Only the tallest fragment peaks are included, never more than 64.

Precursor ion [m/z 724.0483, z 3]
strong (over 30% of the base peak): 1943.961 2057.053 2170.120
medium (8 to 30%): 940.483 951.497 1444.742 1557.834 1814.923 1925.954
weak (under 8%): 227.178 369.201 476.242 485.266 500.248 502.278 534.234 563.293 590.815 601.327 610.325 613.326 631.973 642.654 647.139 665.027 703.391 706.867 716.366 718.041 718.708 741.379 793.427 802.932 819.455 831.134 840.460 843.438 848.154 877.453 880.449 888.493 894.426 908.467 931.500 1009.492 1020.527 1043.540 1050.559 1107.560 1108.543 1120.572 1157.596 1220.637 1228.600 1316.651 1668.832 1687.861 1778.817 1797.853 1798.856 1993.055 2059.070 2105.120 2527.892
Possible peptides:
1. LLEEQLQHEVASKM[+15.9949]EELK - 99%
Elemental formula: C93H156N24O33S | Precursor mass error: +11.2 ppm | Matched intensity: 77% | Taxon: Mus musculus | Stretches of unproven order: H8-E9, K13-K18
Interpreted peaks:
- 1943.961: y16
- 2170.120: prec
- 2057.053: y17
- 1814.923: y15
- 1925.954: y16-H2O
- 1444.742: y12
- 951.497: y8
- 1557.834: y13
- 1316.651: y11
- 880.449: y7
- 843.438: y14^2
- 1993.055: y17-CH4SO
- 1798.856: y15-NH3 M+1
- 1120.572: b9
- 718.041: prec-H2O^3
- 1797.853: y15-NH3
- 476.242: y8^2
- 613.326: b5
- 1050.559: y9
- 1668.832: y14-NH3
- 610.325: b10^2
- 793.427: y6
- 227.178: b2
- 485.266: b4
- 1020.527: y17-NH3^2
- 601.327: b10-H2O^2

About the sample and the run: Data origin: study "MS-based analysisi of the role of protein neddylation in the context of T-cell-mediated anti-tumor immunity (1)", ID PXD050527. This one is from Mus musculus. Proteins resolved by SDS-PAGE (4-12% Bis-Tris), SYPRO Ruby stained; each lane reduced, alkylated and in-gel trypsin digested; peptides analysed by LC-MS/MS on a timsTOF Pro. The sample: extract: SDS-PAGE lane, in-gel tryptic digest. Peptides were produced with trypsin as the protease. The peptides were measured on timsTOF Pro.